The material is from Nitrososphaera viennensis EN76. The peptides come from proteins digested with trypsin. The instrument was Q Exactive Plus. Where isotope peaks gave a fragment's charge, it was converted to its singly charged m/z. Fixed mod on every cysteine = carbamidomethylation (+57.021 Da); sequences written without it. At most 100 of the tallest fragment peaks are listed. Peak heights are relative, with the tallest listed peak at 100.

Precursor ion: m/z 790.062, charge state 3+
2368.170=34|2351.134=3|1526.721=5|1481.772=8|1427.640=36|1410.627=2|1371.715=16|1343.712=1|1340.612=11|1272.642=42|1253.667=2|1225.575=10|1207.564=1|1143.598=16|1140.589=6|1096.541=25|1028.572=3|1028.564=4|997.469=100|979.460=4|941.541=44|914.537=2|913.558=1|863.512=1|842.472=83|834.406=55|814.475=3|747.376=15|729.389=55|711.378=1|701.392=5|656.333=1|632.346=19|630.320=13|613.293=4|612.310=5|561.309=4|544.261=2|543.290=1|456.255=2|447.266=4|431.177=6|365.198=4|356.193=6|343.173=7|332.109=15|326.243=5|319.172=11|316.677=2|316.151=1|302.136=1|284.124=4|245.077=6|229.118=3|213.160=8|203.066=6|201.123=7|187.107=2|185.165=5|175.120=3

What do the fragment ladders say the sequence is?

Precursor m/z = 790.062, charge = 3+, neutral mass = 2367.164 Da.

y-ion series, C-terminus onward, starting at 19.018 (water plus a proton):
y1 175.120: +156.102 = R
y3 319.172: +144.052 = possibly G + S (order not shown)
y4 447.266: +128.094 = K
y5 561.309: +114.043 = N
y6 632.346: +71.037 = A
y7 747.376: +115.030 = D
y8 834.406: +87.030 = S
y9 997.469: +163.063 = Y
y10 1096.541: +99.072 = V
y11 1225.575: +129.034 = E
y12 1340.612: +115.037 = D
y13 1427.640: +87.028 = S
y14 1526.721: +99.081 = V
From the final y ion to the full peptide (MH+): 841.45 = a gap (residues unknown)

b ions: N-terminus first, starting mass one proton (1.007):
b ion 343.173: +342.166 = possibly R + W (order not shown)
b ion 456.255: +113.082 = L/I
b ion 543.290: +87.035 = S
b ion 630.320: +87.030 = S
b ion 729.389: +99.069 = V
b ion 842.472: +113.083 = L/I
b ion 941.541: +99.069 = V
b ion 1028.572: +87.031 = S
b ion 1143.598: +115.026 = D
b ion 1272.642: +129.044 = E
b ion 1371.715: +99.073 = V

From these steps alone: [342.166 Da]LSSVLVSDEVYSDANK[144.052 Da]R. Leu and Ile weigh the same, so both are written L.

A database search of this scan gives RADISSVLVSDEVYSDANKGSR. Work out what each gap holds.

- RAD: calculated 342.165, observed 342.166
- GS: calculated 144.053, observed 144.052
Total: 2367.167 Da calculated, 2367.164 Da from the precursor.

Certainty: 99%
Peak identities: 997.469 [y9], 842.472 [b8], 834.406 [y8], 729.389 [b7], 941.541 [b9], 1272.642 [b12], 1427.640 [y13], 2368.170 [precursor], 1096.541 [y10], 632.346 [y6], 1143.598 [b11], 1371.715 [b13], 332.109 [int SDE], 747.376 [y7], 630.320 [b6], 319.172 [y3], 1340.612 [y12], 1225.575 [y11], 213.160 [int VL], 201.123 [int IS], 343.173 [b3], 203.066 [int SD], 356.193 [b7-H2O++], 431.177 [int VSDE], 245.077 [int DE], 1526.721 [y14], 185.165 [int VL-CO], 701.392 [a7], 612.310 [b6-H2O], 365.198 [b7++], 447.266 [y4], 561.309 [y5], 613.293 [y11++], 284.124 [int VSD-H2O], 979.460 [y9-H2O], 229.118 [int DI], 175.120 [y1], 814.475 [a8], 1028.572 [b10], 316.677 [y6++], 456.255 [b4], 187.107 [int SV], 1207.564 [y11-H2O], 302.136 [int VSD], 543.290 [b5], 316.151 [int DIS], 711.378 [b7-H2O], 1343.712 [a13]